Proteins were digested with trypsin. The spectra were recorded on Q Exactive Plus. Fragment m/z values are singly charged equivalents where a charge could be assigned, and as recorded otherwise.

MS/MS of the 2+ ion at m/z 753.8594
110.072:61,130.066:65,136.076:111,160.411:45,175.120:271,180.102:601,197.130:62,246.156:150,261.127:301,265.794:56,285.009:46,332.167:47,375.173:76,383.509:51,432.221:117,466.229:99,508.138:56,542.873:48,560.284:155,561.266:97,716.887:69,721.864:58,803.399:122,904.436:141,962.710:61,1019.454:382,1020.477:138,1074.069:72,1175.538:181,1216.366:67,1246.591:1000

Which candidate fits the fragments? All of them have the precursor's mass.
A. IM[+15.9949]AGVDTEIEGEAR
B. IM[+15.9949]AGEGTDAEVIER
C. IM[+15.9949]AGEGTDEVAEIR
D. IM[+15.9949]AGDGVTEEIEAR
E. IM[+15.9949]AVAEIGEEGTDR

A.

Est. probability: 99%
Annotated peaks:
ion	m/z
y1	175.120
b2-CH4SO	197.130
y2	246.156
b2	261.127
b3	332.167
int. M[+15.9949]AGV	375.173
y4	432.221
y5	561.266
prec-CH4SO++	721.864
y7	803.399
y8	904.436
y9	1019.454
y11	1175.538
y12	1246.591